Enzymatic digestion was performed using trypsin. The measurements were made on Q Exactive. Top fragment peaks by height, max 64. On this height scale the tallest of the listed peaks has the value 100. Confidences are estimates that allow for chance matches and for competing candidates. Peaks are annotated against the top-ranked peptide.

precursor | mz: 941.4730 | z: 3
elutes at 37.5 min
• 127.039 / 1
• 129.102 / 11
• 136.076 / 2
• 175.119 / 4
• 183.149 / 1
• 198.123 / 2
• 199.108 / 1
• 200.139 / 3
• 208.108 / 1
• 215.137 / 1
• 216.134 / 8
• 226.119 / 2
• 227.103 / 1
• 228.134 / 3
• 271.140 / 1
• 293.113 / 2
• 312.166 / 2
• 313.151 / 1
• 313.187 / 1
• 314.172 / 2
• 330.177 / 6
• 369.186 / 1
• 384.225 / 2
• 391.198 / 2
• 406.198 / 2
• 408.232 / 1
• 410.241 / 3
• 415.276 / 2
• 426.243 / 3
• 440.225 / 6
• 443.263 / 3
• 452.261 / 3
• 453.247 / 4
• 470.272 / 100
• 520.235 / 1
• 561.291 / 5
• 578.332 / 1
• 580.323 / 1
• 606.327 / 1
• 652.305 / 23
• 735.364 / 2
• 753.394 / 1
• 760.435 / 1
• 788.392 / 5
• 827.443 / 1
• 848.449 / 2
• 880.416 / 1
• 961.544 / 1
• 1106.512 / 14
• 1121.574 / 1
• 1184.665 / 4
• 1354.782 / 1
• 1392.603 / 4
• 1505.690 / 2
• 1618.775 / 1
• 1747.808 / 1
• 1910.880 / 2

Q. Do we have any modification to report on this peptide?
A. No, none.

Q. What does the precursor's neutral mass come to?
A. Computed: 2821.397 Da. Method: (m/z − 1.00728) × 3.

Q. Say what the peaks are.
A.
ion	m/z
y1	175.119
y4	470.272
y7	753.394
y10	1121.574
y10 2+	561.291
y14 2+	788.392
b2	216.134
b3	330.177
b4	443.263
b5	606.327
b6	735.364
b7	848.449
b8	961.544
y4-H2O	452.261
y4-NH3	453.247
b2-H2O	198.123
b2-NH3	199.108
b3-H2O	312.166
b3-NH3	313.151
a5	578.332
int. NI-CO	200.139
int. PE	227.103
int. NI	228.134
int. YE	293.113
int. PDR	369.186
int. NIY	391.198
int. IYE	406.198
int. DRPA	440.225
int. PDRPAD	652.305
imm. Y	136.076

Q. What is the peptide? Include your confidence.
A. SKNIYELLGNDPELDPDRPADPPTR (secure)

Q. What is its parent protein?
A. Hyaluronan/mRNA-binding protein domain-containing protein (AA0117_g3783, A0A177DUY8, Alternaria alternata), residues 6 to 30.

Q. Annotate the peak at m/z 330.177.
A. m/z 330.177 represents b3, namely the first 3 residues (SKN), charge 1+.

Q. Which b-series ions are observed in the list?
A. b2, b3, b4, b5, b6, b7 and b8.

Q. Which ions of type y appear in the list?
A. y1, y4, y7, y10 and y14.